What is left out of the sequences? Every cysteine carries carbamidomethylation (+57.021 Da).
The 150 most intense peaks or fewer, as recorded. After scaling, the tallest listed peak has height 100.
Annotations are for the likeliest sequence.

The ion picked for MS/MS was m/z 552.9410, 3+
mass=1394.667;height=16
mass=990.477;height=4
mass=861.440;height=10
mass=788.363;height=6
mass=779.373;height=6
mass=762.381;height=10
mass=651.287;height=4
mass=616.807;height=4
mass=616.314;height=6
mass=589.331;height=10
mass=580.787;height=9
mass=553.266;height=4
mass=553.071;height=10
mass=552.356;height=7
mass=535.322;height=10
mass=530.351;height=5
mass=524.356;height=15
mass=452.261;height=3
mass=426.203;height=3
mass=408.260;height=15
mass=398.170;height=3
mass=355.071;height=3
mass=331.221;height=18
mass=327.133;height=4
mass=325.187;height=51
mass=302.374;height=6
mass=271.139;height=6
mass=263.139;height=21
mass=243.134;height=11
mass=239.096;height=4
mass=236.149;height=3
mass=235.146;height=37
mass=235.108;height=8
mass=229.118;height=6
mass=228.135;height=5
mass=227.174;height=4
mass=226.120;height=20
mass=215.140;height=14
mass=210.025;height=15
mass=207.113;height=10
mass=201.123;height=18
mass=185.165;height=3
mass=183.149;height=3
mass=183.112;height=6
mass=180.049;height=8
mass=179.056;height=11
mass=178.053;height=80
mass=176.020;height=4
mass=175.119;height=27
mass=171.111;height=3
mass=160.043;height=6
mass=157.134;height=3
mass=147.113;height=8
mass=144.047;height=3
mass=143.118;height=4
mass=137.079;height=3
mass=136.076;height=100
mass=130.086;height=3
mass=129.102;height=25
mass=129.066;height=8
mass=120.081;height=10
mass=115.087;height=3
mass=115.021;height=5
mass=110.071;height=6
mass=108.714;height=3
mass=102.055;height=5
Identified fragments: y1+ +R = 175.12 | y2+ +R = 331.22 | y8+ = 990.48 | y10++ +LG = 580.79 | y11++ +A = 616.31 | y12+ +Y = 1394.67 | y13++ +Y = 779.37 | b2+ +VY = 263.14 | b3+ +Y = 426.20 | y6-NH3+ = 788.36 | a2+ = 235.15 | internal-YYA = 398.17 | imm F = 120.08 | imm Y = 136.08 | imm Y isotope = 137.08 | a2+ isotope = 236.15
Match: VYYALGANPDFDRR [secure]
Modifications: none; Elemental formula: C75H109N21O22; Precursor error: -2.7 ppm; Backbone bonds with an ion: 7 of 13; Observed mass: 1655.801 Da

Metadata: Protease for the digest: trypsin. The experiment used Orbitrap Fusion as its mass spectrometer. The software merged each recognised isotope cluster into one peak at charge 1.